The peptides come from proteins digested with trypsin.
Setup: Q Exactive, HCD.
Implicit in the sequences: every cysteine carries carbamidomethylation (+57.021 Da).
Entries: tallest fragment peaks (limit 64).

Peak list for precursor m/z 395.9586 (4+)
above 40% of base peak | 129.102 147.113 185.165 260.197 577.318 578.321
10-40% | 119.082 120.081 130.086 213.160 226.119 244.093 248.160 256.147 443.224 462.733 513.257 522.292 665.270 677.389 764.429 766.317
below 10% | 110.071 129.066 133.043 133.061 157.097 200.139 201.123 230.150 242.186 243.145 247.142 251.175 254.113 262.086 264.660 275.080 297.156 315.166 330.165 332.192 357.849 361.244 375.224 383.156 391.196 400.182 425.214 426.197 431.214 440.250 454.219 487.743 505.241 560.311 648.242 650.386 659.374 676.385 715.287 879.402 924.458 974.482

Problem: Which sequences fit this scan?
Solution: AKDQLTCNKFDLK
P(correct): 0.99

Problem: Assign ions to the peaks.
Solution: y(1)+ +K 147.113, y(2)+ +L 260.197, y(3)+ +D 375.224, y(4)+ +F 522.292, y(5)+ +K 650.386, y(6)+ +N 764.429, y(7)+ +C 924.458, y(7)++ 462.733, y(8)++ +T 513.257, b(2)+ +AK 200.139, b(3)+ +D 315.166, b(4)+ +Q 443.224, y(1)-H2O+ 129.102, y(1)-NH3+ 130.086, y(2)-H2O+ 242.186, y(7)-NH3++ 454.219, b(3)-H2O+ 297.156, b(4)-H2O+ 425.214, b(4)-NH3+ 426.197, internal KFD 391.196, internal NKFD 505.241, immonium F 120.081, immonium C(cam) 133.043

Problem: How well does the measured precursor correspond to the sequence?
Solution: theoretical_mz=395.9580; error=+1.6 ppm.

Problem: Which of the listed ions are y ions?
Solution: y1, y2, y3, y4, y5, y6, y7 and y8.